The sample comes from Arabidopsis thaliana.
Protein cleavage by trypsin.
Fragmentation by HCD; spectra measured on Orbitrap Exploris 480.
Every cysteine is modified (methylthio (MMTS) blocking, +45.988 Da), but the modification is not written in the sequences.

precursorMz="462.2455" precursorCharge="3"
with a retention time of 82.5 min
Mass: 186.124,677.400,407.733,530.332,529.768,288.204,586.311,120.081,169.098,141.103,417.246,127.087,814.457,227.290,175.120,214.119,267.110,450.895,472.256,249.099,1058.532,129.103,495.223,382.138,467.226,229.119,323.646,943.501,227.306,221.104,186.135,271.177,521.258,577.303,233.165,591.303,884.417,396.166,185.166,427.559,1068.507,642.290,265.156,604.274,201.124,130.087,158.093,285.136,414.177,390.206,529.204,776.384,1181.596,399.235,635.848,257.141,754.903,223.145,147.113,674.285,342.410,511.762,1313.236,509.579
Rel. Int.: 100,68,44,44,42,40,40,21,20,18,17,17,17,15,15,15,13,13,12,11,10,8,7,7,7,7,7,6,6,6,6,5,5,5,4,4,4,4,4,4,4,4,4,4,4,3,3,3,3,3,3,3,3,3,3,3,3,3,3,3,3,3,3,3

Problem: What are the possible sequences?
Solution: NVLDEHFLELR
Reliability: firm

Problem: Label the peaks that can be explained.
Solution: 120.081 imm F; 158.093 y1-NH3; 175.120 y1; 186.124 a2; 201.124 internal LD-CO; 214.119 b2; 229.119 internal LD; 249.099 internal EH-H2O; 257.141 internal HF-CO; 267.110 internal EH; 271.177 y2-NH3; 285.136 internal HF; 288.204 y2; 382.138 internal DEH; 390.206 internal FLE; 396.166 internal EHF-H2O; 399.235 y3-H2O; 407.733 y6²⁺; 414.177 internal EHF; 417.246 y3; 472.256 y7²⁺; 495.223 internal LDEH; 521.258 y8-NH3²⁺; 529.204 internal DEHF; 529.768 y8²⁺; 530.332 y4; 577.303 y9-H2O²⁺; 586.311 y9²⁺; 635.848 y10²⁺; 677.400 y5; 814.457 y6; 943.501 y7; 1058.532 y8

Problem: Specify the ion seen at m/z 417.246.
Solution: Ion y3 is the peak at m/z 417.246: the last 3 residues (ELR), charge 1+.